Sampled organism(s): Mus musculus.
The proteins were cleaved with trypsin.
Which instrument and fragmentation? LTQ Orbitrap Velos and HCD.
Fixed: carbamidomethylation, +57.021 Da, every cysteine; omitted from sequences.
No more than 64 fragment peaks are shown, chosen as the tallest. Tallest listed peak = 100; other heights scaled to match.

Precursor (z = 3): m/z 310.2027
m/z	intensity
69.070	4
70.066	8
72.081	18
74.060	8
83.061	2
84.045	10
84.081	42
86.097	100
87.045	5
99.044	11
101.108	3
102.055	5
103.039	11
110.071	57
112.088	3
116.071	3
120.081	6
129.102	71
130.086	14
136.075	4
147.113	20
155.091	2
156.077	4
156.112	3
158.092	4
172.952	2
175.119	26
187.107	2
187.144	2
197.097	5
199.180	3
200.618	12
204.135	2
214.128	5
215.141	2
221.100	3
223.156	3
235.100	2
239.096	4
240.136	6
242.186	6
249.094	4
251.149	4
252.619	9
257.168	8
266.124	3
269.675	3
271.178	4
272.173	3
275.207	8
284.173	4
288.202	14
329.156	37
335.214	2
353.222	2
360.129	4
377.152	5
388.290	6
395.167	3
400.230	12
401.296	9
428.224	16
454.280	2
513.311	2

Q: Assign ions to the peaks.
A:
- y1 +K, 147.113
- y1^2+, 74.060
- y2 +K, 275.207
- y3 +L, 388.290
- b2 +GR, 214.128
- b3 +D, 329.156
- b4 +V, 428.224
- y1-H2O, 129.102
- y1-NH3, 130.086
- b3-H2O^2+, 156.077
- a4, 400.230
- immonium V, 72.081
- immonium K-NH3, 84.081
- immonium L/I, 86.097
- immonium K, 101.108
- immonium R-NH3, 112.088

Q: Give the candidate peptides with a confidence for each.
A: GRDVILKK
How sure: 99%
Competing matches: none in contention

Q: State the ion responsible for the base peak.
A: It is immonium L/I at m/z 86.097: the immonium ion of leucine or isoleucine.

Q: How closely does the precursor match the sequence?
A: The computed m/z is 310.2028; the error is therefore -0.3 ppm.

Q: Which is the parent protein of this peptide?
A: Neural cell adhesion molecule 1 (Ncam1, P13595), residues 155 to 162.

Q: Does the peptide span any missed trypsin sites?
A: n = 2; after R2 and K7.